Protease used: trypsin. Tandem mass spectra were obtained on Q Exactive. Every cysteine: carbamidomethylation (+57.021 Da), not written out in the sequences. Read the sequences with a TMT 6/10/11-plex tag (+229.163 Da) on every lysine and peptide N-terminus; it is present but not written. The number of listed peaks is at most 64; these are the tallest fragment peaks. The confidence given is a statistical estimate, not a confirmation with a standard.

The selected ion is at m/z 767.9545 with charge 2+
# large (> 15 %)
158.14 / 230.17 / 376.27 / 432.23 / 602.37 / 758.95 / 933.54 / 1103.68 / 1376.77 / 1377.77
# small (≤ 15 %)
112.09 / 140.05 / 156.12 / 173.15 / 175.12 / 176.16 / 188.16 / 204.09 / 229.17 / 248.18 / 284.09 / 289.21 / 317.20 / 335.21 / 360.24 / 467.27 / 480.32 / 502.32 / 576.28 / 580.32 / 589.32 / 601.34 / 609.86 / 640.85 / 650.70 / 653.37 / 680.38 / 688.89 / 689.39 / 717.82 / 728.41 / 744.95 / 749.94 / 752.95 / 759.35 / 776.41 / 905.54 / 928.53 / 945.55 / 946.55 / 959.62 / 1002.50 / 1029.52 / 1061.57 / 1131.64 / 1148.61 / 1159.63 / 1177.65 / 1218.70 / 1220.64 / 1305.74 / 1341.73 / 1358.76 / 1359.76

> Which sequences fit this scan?
1. SDGSKPEK - fairly confident, 90%

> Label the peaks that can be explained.
- y6, 1103.68
- intact tag, 230.17
- y3, 602.37
- precursor-H2O++, 758.95
- b2, 432.23
- b5, 933.54
- y1, 376.27
- b7, 1159.63
- a5, 905.54
- b7++, 580.32
- y7++, 609.86
- b1, 317.20
- y4++, 480.32
- y7, 1218.70
- b4, 576.28
- y4, 959.62
- int. GSK, 502.32
- y7-NH3++, 601.34
- a7, 1131.64
- b5++, 467.27
- a1, 289.21